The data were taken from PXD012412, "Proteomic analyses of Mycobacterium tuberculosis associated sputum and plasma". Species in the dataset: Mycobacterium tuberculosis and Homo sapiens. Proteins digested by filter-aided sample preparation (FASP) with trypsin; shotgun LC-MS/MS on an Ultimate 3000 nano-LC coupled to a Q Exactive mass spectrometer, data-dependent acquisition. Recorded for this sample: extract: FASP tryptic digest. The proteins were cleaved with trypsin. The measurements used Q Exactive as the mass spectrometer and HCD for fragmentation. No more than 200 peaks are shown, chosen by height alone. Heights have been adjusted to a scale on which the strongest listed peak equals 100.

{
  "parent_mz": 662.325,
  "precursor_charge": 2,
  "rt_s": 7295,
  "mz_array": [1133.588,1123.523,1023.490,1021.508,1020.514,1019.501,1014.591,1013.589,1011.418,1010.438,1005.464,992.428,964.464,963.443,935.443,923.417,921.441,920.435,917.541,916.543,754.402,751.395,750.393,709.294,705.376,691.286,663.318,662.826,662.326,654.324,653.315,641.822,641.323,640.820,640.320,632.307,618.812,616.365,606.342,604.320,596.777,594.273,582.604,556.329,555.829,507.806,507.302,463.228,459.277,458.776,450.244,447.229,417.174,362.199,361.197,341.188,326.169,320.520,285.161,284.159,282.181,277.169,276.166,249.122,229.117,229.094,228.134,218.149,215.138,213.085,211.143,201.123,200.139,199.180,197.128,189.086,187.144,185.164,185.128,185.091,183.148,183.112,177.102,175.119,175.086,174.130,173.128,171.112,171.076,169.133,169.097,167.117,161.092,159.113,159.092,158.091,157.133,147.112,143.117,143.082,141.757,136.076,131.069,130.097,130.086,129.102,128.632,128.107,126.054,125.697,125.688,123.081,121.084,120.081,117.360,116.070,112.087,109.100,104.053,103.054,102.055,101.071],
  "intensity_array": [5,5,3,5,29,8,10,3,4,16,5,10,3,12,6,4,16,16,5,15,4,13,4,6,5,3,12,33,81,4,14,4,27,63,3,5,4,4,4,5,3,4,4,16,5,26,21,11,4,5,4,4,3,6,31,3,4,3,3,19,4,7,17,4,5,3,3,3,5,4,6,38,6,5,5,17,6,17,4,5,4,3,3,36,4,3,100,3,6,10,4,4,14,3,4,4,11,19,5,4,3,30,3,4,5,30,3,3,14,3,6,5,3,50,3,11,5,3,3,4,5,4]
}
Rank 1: SIIGMIDM[Oxidation]FH[Oxidation]K (moderate, 75%)
Observed mass: 1322.635 Da
Labelled peaks:
104.053	imm M
120.081	imm F
121.084	imm F+i
129.102	y1-H2O
130.086	y1-NH3
147.112	y1
173.128	a2
174.130	a2+i
183.112	b2-H2O
201.123	b2
447.229	y3
594.273	y4
618.812	y10(2+)
653.315	prec-H2O(2+)
662.326	prec(2+)
662.826	prec(2+)+i
691.286	y5-H2O
709.294	y5
992.428	y8-H2O
1010.438	y8
1123.523	y9